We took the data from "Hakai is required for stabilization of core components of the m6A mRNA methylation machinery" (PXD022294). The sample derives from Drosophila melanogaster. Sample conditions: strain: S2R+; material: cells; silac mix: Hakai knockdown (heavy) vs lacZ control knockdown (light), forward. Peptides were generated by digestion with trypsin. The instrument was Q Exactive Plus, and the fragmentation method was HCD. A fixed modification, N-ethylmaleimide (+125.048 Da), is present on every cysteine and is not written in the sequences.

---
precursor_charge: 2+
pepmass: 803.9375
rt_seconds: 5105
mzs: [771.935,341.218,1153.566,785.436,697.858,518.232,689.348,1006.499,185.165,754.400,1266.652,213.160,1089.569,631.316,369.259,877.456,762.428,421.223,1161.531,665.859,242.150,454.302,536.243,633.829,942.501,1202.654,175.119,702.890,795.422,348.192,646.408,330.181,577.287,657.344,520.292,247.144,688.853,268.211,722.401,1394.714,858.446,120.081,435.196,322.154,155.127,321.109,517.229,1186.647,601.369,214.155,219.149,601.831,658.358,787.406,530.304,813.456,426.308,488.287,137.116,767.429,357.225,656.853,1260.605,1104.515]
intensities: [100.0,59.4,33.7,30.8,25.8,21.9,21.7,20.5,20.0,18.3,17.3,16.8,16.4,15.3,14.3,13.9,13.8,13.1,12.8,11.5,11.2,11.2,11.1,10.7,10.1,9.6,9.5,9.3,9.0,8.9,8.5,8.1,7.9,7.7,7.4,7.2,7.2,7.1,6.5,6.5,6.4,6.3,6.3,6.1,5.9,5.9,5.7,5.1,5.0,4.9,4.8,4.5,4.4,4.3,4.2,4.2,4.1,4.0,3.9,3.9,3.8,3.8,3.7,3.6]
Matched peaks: 175.119 y1 | 322.154 y2 | 421.223 y3 | 520.292 y4 | 762.428 y6 | 877.456 y7 | 1006.499 y8 | 1153.566 y9 | 577.287 y9++ | 1266.652 y10 | 633.829 y10++ | 1394.714 y11 | 697.858 y11++ | 754.400 y12++ | 213.160 b2 | 341.218 b3 | 454.302 b4 | 601.369 b5 | 1186.647 b10 | 357.225 y3-CH4SO | 813.456 y7-CH4SO | 942.501 y8-CH4SO | 1089.569 y9-CH4SO | 1202.654 y10-CH4SO | 601.831 y10-CH4SO++ | 665.859 y11-CH4SO++ | 688.853 y11-H2O++ | 689.348 y11-NH3++ | 722.401 y12-CH4SO++ | 185.165 a2 | 426.308 a4 | 771.935 prec-CH4SO++ | 795.422 prec-NH3++ | 214.155 int. LQ-CO | 242.150 int. LQ | 120.081 Imm-F
Putative peptide: VLQLFEDNKVVM[Oxidation]R
Assignment confidence: confident, 99%
Next best: none
Mods: oxidation on M12
Formula: C71H119N19O21S
Calculated monoisotopic mass: 1605.8549 Da
Precursor mass error: +3.5 ppm
Explained intensity: 70%
Cleavages seen: 11 of 12
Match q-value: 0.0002
Order not shown by the fragments: N8-K9